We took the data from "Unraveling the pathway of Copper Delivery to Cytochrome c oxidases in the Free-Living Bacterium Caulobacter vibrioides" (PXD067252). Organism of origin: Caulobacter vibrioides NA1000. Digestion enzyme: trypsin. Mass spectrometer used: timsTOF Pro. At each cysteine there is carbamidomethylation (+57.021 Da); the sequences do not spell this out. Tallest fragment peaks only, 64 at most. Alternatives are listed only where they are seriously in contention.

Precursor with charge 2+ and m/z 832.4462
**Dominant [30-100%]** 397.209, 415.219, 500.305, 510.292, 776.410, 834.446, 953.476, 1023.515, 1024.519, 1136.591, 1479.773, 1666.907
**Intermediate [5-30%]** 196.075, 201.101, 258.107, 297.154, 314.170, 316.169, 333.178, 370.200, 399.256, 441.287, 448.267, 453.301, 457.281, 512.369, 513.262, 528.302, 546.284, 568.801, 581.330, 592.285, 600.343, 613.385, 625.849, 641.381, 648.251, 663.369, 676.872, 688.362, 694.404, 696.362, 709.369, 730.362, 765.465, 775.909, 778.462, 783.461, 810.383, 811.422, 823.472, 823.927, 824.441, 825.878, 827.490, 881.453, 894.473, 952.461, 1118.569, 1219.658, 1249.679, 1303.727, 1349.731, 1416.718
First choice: IAETIIAAANEVIEGK + a sodium ion in place of a proton (+21.982 Da) (site open), probability 0.90
Identified fragments: 314.170 (b3), 333.178 (y3), 397.209 (b4-H2O), 415.219 (b4), 500.305 (a5), 510.292 (b5-H2O), 528.302 (b5), 568.801 (y11(2+)), 641.381 (b6), 694.404 (b7-H2O), 696.362 (y6), 765.465 (b8-H2O), 775.909 (y15(2+)), 783.461 (b8), 810.383 (y7), 823.927 (precursor-NH3(2+)), 952.461 (y9), 1023.515 (y10), 1024.519 (y10 M+1), 1118.569 (y11-H2O), 1136.591 (y11), 1249.679 (y12), 1479.773 (y14)